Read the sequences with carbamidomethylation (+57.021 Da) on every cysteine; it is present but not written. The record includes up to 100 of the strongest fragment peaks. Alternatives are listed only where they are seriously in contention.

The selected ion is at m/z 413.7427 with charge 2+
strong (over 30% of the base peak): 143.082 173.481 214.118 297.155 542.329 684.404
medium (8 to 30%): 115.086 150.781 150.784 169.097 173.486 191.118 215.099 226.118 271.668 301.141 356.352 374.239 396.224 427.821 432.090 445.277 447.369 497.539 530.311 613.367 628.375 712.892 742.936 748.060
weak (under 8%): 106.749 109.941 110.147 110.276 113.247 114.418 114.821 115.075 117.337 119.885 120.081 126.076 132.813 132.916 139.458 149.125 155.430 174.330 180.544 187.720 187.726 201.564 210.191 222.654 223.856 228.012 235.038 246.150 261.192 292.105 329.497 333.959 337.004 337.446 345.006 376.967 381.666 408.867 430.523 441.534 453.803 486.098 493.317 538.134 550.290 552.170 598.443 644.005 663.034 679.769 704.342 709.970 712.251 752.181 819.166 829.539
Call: AAAAAGPVAK
Match confidence: 0.45
Close rivals: none found
Neutral mass: 825.471 Da
Fragment assignments: a2 (115.086) | b2 (143.082) | b3 (214.118) | int. AGP (226.118) | y6^2+ (271.668) | int. AAGP (297.155) | y6 (542.329) | y7 (613.367) | y8 (684.404)

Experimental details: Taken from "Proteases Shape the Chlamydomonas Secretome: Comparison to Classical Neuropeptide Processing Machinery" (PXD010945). The sample is from Chlamydomonas reinhardtii. Sample conditions: material: soluble secretome of mating gametes; extract: SDS-PAGE gel slice, tryptic digest. Peptides were generated by digestion with trypsin. Precursors were fragmented using HCD; instrument: Orbitrap Fusion.